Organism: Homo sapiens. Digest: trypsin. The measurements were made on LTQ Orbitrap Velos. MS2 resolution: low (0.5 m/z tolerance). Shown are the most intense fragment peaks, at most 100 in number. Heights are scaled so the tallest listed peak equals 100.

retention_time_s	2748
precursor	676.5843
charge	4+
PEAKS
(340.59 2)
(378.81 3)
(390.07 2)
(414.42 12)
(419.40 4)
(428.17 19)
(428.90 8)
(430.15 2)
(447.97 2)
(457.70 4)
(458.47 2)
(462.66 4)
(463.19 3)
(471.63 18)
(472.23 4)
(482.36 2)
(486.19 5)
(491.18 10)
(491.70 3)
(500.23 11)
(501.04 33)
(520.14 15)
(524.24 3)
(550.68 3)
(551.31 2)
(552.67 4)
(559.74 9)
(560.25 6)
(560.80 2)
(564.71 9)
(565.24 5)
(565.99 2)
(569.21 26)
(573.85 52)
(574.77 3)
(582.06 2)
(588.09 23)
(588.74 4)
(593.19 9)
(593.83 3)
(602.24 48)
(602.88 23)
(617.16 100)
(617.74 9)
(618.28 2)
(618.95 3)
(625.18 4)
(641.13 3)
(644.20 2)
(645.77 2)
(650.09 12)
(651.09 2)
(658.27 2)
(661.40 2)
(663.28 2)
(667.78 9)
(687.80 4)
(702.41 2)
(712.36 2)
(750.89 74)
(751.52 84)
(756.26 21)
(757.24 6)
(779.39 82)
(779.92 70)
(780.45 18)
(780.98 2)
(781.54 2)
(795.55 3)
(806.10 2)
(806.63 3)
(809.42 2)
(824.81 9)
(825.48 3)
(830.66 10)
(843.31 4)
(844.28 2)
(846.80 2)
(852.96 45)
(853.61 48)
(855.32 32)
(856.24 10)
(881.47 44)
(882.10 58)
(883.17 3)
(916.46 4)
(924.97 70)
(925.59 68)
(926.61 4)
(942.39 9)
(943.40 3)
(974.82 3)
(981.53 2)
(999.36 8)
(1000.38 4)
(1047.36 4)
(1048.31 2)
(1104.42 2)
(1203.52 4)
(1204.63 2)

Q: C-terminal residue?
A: K, lysine.

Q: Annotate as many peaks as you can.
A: 428.17: b8(2+), 471.63: b9(2+), 500.23: b10(2+), 501.04: y12(3+), 520.14: y13(3+), 569.21: y14(3+), 573.85: b11(2+), 588.09: y15(3+), 593.19: b12-H2O(2+), 602.24: b12(2+), 617.16: y16(3+), 625.18: b6, 750.89: y12(2+), 756.26: b7, 757.24: b7 M+1, 779.39: y13(2+), 830.66: y22(3+), 852.96: y14(2+), 855.32: b8, 856.24: b8 M+1, 881.47: y15(2+), 924.97: y16(2+), 942.39: b9, 943.40: b9 M+1, 999.36: b10, 1000.38: b10 M+1, 1203.52: b12, 1204.63: b12 M+1

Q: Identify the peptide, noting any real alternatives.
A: DVSHGEMVSGFGPIYNYKDTIVFK
Posterior probability: 0.99

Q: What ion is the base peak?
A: Ion: y16(3+). m/z: 617.16. Corresponds to the last 16 residues (SGFGPIYNYKDTIVFK), charge 3+.

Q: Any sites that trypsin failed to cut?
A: n = 1; after K18.